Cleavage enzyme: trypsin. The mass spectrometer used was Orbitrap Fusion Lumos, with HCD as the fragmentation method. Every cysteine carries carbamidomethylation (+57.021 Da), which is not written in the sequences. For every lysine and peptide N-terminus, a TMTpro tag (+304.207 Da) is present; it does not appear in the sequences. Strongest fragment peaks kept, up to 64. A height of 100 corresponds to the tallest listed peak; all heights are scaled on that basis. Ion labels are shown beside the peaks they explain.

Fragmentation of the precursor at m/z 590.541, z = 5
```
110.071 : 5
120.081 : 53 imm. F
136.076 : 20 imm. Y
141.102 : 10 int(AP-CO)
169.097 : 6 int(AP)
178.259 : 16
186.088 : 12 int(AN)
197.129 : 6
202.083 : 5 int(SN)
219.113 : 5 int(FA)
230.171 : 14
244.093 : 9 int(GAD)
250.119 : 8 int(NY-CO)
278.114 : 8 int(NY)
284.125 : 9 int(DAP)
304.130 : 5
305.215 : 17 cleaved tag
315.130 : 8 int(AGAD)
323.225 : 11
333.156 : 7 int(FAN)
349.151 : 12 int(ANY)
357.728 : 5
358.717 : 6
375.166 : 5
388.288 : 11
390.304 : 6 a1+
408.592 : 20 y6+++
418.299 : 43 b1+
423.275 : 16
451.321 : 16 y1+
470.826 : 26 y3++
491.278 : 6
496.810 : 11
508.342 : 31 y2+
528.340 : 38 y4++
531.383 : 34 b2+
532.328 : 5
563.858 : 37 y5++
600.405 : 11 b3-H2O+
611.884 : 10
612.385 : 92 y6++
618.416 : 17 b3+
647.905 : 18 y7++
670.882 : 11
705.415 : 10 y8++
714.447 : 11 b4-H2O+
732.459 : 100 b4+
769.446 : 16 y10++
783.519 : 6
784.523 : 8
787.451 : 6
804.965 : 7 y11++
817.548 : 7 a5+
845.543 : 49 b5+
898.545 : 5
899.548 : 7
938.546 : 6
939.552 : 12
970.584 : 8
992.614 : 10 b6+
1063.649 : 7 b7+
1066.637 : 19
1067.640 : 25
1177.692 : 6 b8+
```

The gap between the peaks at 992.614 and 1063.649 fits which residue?
The gap is 71.035, which matches alanine (A), residue mass 71.037.

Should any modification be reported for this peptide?
No modification to report.

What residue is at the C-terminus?
K = lysine.

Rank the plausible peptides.
LLSNLFANYAGADAPADKGK
Conf.: confident
Lower-ranked matches: n/a

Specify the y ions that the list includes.
y1, y2, y3, y4, y5, y6, y7, y8, y10 and y11.

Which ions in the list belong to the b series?
b1, b2, b3, b4, b5, b6, b7 and b8.

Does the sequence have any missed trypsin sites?
1 skipped, after K18.

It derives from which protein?
Myosin-7 (Myh7, Q91Z83), residues 616 to 635.